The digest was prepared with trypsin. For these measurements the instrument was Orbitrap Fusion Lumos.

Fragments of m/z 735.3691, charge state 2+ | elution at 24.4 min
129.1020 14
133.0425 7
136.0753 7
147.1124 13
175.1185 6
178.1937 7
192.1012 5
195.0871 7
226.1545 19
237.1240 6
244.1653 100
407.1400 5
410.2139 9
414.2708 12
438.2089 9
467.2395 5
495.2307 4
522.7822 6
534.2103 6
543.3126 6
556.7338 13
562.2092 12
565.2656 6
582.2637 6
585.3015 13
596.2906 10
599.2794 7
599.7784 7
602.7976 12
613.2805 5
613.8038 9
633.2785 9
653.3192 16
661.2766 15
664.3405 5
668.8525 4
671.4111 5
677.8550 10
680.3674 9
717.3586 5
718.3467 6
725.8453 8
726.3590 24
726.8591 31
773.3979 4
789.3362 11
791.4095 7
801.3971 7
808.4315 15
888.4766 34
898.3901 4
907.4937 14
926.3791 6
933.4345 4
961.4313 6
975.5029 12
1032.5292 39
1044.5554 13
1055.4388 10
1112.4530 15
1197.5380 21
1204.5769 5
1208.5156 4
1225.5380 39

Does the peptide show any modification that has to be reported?
The answer is no.

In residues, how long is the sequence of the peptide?
14 residues long.

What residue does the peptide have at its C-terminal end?
Arginine [R].

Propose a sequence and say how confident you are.
1) DKGHGSPSTSEVLR [99%]

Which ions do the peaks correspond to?
175.1185: y(1) +R; 888.4766: y(8); 975.5029: y(9) +S; 1032.5292: y(10) +G; 585.3015: y(11)++ +H; 613.8038: y(12)++ +G; 677.8550: y(13)++ +K; 438.2089: b(4); 495.2307: b(5) +G; 582.2637: b(6) +S; 668.8525: y(13)-H2O++; 410.2139: a(4); 726.3590: prec-H2O++; 726.8591: prec-NH3++

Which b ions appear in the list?
b4, b5 and b6.

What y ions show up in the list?
y1, y8, y9, y10, y11, y12 and y13.